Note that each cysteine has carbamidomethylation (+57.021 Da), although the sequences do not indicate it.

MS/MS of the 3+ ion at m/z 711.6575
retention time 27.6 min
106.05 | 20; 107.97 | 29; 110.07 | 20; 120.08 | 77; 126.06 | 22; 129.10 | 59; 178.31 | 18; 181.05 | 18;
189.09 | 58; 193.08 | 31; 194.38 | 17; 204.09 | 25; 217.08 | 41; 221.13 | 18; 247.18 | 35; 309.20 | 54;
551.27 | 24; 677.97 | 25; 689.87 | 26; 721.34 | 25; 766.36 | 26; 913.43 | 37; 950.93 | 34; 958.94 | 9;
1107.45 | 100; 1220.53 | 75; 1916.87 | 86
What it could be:
* SETESRGSESGIFTNTKESS, probability 90%
Formula: C85H137N25O39 | Share of listed intensity explained: 58% | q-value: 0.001 | Protein match: Fibrinogen alpha chain (FGA, P02671) | Species: Homo sapiens | Precursor neutral mass: 2131.951 Da
Marked peaks: 106.05 is y1 | 193.08 is y2 | 551.27 is y5 | 766.36 is y7 | 913.43 is y8 | 1916.87 is y18 | 958.94 is y18++ | 217.08 is b2 | 1107.45 is b11 | 1220.53 is b12 | 189.09 is a2 | 120.08 is immonium F

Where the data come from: The sample originates from Homo sapiens. Serum from patients with biopsy-confirmed metabolic dysfunction-associated steatotic liver disease (MASLD) and matched healthy controls was profiled by untargeted low molecular weight proteomics and peptidomics. The goal was to find circulating peptides, especially oxidised apolipoprotein fragments, that distinguish MASLD from controls and relate to disease stage and metabolic features. Sample details: material: serum. Digestion protocol: none (no protease). Instrument for these spectra: Q Exactive.